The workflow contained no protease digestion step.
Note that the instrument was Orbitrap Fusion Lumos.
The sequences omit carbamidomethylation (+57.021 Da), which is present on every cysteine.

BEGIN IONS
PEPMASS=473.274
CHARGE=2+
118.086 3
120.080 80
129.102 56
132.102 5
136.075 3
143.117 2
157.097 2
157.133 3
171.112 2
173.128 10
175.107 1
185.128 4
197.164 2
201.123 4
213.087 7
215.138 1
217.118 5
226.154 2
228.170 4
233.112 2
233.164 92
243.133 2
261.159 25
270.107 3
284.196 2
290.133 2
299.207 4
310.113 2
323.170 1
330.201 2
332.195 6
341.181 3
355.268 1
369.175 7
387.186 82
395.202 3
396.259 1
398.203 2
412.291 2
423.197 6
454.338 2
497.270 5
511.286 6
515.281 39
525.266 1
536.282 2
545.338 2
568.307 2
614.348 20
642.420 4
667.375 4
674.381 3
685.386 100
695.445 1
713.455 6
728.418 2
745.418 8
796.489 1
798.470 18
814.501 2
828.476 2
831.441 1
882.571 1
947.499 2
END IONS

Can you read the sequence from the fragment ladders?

With a charge of 2+, the precursor at m/z 473.274 amounts to 944.533 Da as a neutral molecule.

y ions read from the C-terminal end; the starting point is water plus a proton (19.018):
y1 118.086: +99.068 = V
y2 175.107: +57.021 = G
y3 290.133: +115.026 = D
y4 387.186: +97.053 = P
y5 515.281: +128.095 = K
y6 614.348: +99.067 = V
y7 685.386: +71.038 = A
y8 798.470: +113.084 = L/I
From the final y ion to the whole peptide (MH+): 147.07 = F

Series: b; read from: N-terminus; start: a proton (1.007):
b2 261.159: +260.152 = possibly F + L/I
b3 332.195: +71.036 = A

The peptide comes out as FLAVKPDGV, calculated mass 944.533 Da. Note that the steps do not separate L from I.

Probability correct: 99%
Marked peaks: y1 (118.09), immonium F (120.08), AV-CO internal (143.12), y2-H2O (157.10), LA-CO internal (157.13), AV internal (171.11), y2 (175.11), LA internal (185.13), PD internal (213.09), KP internal (226.15), VK internal (228.17), a2 (233.16), b2 (261.16), PDG internal (270.11), LAV internal (284.20), y3 (290.13), AVK internal (299.21), b3 (332.20), KPD internal (341.18), y4-H2O (369.18), y4 (387.19), AVKP internal (396.26), KPDG internal (398.20), LAVK internal (412.29), y5-H2O (497.27), y5 (515.28), y6 (614.35), y7-H2O (667.38), y7 (685.39), y8 (798.47)